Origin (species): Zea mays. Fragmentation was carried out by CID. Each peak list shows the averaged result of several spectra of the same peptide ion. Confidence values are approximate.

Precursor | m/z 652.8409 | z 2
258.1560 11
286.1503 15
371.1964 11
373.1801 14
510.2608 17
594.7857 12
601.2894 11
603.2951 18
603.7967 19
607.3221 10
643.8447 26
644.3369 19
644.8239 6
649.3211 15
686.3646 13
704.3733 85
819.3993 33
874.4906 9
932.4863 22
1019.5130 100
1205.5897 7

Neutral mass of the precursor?
First m/z − 1.00728, then × 2: 1303.667 Da.

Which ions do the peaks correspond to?
y3 (371.1964) | y5 (607.3221) | y6 (704.3733) | y7 (819.3993) | y8 (932.4863) | y9 (1019.5130) | y9(2+) (510.2608) | y10 (1205.5897) | y10(2+) (603.2951) | b2 (286.1503) | b3 (373.1801) | b5 (601.2894) | y6-H2O (686.3646) | y10-NH3(2+) (594.7857) | a2 (258.1560) | y10(2+)+i (603.7967)

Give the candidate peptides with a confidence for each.
1. VWSIDPHVHSK | 99%

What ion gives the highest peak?
m/z 1019.5130 represents y9, namely the last 9 residues (SIDPHVHSK), charge 1+.

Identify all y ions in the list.
y3, y5, y6, y7, y8, y9 and y10.

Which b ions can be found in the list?
b2, b3 and b5.